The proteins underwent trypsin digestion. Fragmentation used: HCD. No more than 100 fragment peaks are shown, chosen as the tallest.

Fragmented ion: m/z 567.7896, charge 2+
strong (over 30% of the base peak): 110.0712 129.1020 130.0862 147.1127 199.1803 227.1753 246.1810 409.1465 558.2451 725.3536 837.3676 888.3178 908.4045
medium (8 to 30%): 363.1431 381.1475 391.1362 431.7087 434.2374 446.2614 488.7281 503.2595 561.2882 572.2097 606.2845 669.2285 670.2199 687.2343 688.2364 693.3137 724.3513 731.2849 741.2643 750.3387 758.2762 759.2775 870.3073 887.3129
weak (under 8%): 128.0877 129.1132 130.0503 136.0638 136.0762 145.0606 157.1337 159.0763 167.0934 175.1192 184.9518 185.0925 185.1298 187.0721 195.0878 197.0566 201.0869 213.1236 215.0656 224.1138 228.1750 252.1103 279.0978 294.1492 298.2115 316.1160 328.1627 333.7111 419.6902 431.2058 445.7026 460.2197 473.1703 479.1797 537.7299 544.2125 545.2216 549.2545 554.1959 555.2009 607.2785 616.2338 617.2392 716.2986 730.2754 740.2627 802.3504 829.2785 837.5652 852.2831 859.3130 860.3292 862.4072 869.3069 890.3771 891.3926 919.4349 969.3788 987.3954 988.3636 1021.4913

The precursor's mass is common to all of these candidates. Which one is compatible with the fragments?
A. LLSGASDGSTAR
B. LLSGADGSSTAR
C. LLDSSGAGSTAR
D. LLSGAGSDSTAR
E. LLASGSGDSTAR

Chosen: E (LLASGSGDSTAR).

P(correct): 99%
Ions assigned: 129.11: imm. R; 175.12: y1+; 199.18: a2+; 227.18: b2+; 298.21: b3+; 434.24: y4+; 445.70: y10-H2O++; 549.25: y5+; 606.28: y6+; 693.31: y7+; 750.34: y8+; 837.37: y9+; 891.39: y10-NH3+; 908.40: y10+; 1021.49: y11+